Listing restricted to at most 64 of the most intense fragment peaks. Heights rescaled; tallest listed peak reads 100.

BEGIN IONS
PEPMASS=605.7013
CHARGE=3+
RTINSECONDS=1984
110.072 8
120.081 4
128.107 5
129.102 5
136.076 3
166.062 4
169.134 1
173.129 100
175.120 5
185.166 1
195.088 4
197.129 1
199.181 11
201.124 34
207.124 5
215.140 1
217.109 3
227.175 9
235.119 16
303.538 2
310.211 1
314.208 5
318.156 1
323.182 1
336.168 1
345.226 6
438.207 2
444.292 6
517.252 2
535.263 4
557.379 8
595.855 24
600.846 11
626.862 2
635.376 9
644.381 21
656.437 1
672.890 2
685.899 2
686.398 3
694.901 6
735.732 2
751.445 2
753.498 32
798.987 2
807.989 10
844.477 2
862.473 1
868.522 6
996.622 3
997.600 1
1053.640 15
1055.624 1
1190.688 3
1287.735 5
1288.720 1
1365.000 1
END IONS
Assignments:
- 175.120: y1
- 345.226: y3
- 444.292: y4
- 557.379: y5
- 656.437: y6
- 753.498: y7
- 868.522: y8
- 996.622: y9
- 1053.640: y10
- 1190.688: y11
- 595.855: y11^2
- 1287.735: y12
- 644.381: y12^2
- 694.901: y13^2
- 751.445: y14^2
- 807.989: y15^2
- 201.124: b2
- 314.208: b3
- 686.398: b13^2
- 635.376: y12-H2O^2
- 685.899: y13-H2O^2
- 798.987: y15-H2O^2
- 173.129: a2
- 169.134: int PV-CO
- 195.088: int HG
- 197.129: int PV
- 199.181: int LI-CO
- 207.124: int PH-CO
- 215.140: int IT
- 227.175: int LI
- 235.119: int PH
- 310.211: int PVL
- 318.156: int TPH-H2O
- 323.182: int HGK
- 336.168: int TPH
- 438.207: int HGKD
- 535.263: int PHGKD
- 110.072: Imm-H
Top candidate: TVLITPHGKDPVLVGIR [99%]
Formula: C83H143N23O22
Calculated monoisotopic mass: 1814.0778 Da
Intensity explained: 87%
Backbone bonds with an ion: 14 of 16
From protein: tRNA(Ile2) 2-agmatinylcytidine synthetase TiaS (tiaS, A0A5C0XU96)
Location: 202-218
Taxon: Pyrococcus furiosus
Order not shown by the fragments: T1-V2, G15-I16

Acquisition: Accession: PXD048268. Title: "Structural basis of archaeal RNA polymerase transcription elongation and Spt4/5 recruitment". Species sampled: Pyrococcus furiosus. Experimental condition: material: His-tag affinity eluate from cell lysate; genotype: His-tagged rpoD (RNA polymerase subunit D); treatment: pulldown bait: His-tagged RNA polymerase; time: 12 hours growth; medium: half-strength SME with yeast extract, peptone, pyruvate; setting: 95 °C, anaerobic. Enzymatic digestion was performed using trypsin. Spectra were acquired on Q Exactive HF.